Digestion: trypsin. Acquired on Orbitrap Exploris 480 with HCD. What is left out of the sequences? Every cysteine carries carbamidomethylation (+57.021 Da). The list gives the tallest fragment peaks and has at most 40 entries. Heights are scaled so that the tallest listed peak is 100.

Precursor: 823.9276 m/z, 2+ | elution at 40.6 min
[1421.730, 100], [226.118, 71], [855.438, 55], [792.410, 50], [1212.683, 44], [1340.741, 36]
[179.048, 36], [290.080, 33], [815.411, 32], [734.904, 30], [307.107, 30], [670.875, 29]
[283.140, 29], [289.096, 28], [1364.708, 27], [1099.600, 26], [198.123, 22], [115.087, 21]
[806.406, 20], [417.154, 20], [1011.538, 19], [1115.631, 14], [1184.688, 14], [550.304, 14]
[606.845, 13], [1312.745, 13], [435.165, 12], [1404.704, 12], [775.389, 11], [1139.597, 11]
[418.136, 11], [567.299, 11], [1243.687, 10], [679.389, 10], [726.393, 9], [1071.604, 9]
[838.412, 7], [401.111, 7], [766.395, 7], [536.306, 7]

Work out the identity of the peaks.
179.048 [y1] | 198.123 [a2] | 226.118 [b2] | 283.140 [b3] | 289.096 [y2-H2O] | 290.080 [y2-NH3] | 307.107 [y2] | 417.154 [y3-H2O] | 418.136 [y3-NH3] | 435.165 [y3] | 550.304 [b10^2+] | 606.845 [b11^2+] | 670.875 [b12^2+] | 726.393 [b13-NH3^2+] | 734.904 [b13^2+] | 792.410 [b7] | 815.411 [precursor-NH3^2+] | 838.412 [y7-NH3] | 855.438 [y7] | 1011.538 [y8] | 1071.604 [a10] | 1099.600 [b10] | 1139.597 [y9] | 1184.688 [a11] | 1212.683 [b11] | 1312.745 [a12] | 1340.741 [b12] | 1364.708 [y11] | 1404.704 [y12-NH3] | 1421.730 [y12]

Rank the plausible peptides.
PQGPQQRPPLLQQC
Posterior probability: 0.99

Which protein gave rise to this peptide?
Napin-2 (P01090, Brassica napus), residues 92 to 105; it is shared, with other genes numbering 15.